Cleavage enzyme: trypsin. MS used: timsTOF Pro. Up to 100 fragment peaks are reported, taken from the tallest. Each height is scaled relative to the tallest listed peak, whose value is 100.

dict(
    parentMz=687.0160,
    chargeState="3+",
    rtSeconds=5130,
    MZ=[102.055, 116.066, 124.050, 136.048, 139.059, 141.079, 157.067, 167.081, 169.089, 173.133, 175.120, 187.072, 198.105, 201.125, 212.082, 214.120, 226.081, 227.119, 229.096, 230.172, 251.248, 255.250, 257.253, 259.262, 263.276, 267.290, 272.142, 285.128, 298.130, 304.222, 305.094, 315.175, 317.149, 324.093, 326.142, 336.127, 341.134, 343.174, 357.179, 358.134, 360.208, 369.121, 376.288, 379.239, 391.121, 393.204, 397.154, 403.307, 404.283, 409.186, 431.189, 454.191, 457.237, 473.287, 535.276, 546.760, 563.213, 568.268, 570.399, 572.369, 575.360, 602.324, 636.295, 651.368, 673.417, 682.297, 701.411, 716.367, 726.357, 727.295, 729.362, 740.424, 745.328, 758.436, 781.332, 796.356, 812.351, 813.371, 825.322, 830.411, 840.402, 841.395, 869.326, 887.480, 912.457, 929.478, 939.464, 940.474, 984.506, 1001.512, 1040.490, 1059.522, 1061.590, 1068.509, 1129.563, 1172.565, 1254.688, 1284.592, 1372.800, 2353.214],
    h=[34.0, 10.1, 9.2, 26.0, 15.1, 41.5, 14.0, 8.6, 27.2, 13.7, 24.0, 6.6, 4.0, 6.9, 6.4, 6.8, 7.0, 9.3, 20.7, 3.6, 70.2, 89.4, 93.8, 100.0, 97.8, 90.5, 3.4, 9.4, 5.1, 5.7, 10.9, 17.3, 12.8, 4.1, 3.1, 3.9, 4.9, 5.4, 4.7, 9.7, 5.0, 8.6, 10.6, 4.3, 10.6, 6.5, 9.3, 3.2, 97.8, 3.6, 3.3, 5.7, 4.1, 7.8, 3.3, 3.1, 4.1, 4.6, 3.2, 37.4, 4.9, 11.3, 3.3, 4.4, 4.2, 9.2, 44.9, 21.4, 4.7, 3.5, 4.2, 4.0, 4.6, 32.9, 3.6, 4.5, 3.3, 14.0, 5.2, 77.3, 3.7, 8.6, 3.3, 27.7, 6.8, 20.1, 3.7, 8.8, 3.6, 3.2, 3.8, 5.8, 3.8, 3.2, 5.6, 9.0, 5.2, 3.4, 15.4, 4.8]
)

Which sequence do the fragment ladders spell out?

The precursor has m/z 687.0160 and charge 3+, which gives a neutral mass of 2058.026 Da.

From a start of water plus a proton (19.018), the y ions read from the C-terminal end:
y1 175.120: +156.102 = R
y ion 473.287: +298.167 = a gap (residues unknown)
y ion 602.324: +129.037 = E
y ion 716.367: +114.043 = N
y ion 830.411: +114.044 = N
y ion 929.478: +99.067 = V
y ion 1172.565: +243.087 = a gap (could be D + Q, or E + N, or G + W, in either order)
The whole peptide (MH+) lies 886.47 above the last y ion, matching a gap (residues unknown)

Here is the b series, read from the N-terminus and starting from a proton (1.007):
b1 404.283: +403.276 = V with the terminal +304.21
b3 572.369: +168.086 = a gap (could be A + P, in either order)
b4 701.411: +129.042 = E
b5 758.436: +57.025 = G
b6 887.480: +129.044 = E
b7 1001.512: +114.032 = N

Between the cleavages of b 1001.512 and y 929.478, by the precursor mass: 129.05 = E

The steps fix (+304.21)-V(168.086 Da)EGENEVNNE(298.167 Da)R, where a mass stands for residues that they leave open.

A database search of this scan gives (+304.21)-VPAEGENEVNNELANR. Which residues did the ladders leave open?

PA accounts for the 168.086 gap (calc. 168.090).
LAN accounts for the 298.167 gap (calc. 298.164).
The whole peptide comes to 2058.030 Da, against 2058.026 measured.

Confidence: 99%
Labelled peaks:
m/z 102.055: immonium E
m/z 175.120: y1
m/z 343.174: y3-NH3
m/z 357.179: int NEL
m/z 358.134: int NNE
m/z 376.288: a1
m/z 404.283: b1
m/z 473.287: y4
m/z 572.369: b3
m/z 602.324: y5
m/z 673.417: a4
m/z 701.411: b4
m/z 716.367: y6
m/z 740.424: b5-H2O
m/z 758.436: b5
m/z 830.411: y7
m/z 887.480: b6
m/z 912.457: y8-NH3
m/z 929.478: y8
m/z 984.506: b7-NH3
m/z 1001.512: b7
m/z 1172.565: y10
m/z 1284.592: y11-NH3